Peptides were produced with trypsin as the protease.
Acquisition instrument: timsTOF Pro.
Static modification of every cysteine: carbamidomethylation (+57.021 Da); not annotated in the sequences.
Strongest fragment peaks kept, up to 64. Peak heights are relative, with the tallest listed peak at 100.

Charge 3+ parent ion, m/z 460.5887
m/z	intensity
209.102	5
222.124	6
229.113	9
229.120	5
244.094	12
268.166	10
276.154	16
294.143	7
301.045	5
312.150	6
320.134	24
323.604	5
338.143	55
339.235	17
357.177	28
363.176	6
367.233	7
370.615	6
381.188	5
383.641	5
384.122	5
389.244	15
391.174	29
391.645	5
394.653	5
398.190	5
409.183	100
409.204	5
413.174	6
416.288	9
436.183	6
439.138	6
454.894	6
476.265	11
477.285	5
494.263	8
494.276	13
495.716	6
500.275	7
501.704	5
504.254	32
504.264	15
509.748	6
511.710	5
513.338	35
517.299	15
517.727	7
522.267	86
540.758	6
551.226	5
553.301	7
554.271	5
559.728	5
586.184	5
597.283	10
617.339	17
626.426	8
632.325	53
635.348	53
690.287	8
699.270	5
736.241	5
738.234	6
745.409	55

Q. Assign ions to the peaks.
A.
m/z 276.154: y2
m/z 389.244: y3
m/z 517.299: y4
m/z 632.325: y5
m/z 745.409: y6
m/z 338.143: b3
m/z 409.183: b4
m/z 522.267: b5
m/z 635.348: b6
m/z 617.339: b11^2
m/z 500.275: y4-NH3
m/z 477.285: y8-H2O^2
m/z 320.134: b3-H2O
m/z 391.174: b4-H2O
m/z 504.254: b5-H2O
m/z 381.188: a4
m/z 494.276: a5
m/z 209.102: int(AH)
m/z 229.120: int(LD)
m/z 244.094: int(DQ)
m/z 357.177: int(LDQ)

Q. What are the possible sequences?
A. EAHAILLDQIEK, 99%

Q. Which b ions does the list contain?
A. b3, b4, b5, b6 and b11.

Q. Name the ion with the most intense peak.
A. The ion b4 gives the peak at m/z 409.183; it corresponds to the first 4 residues (EAHA), charge 1+.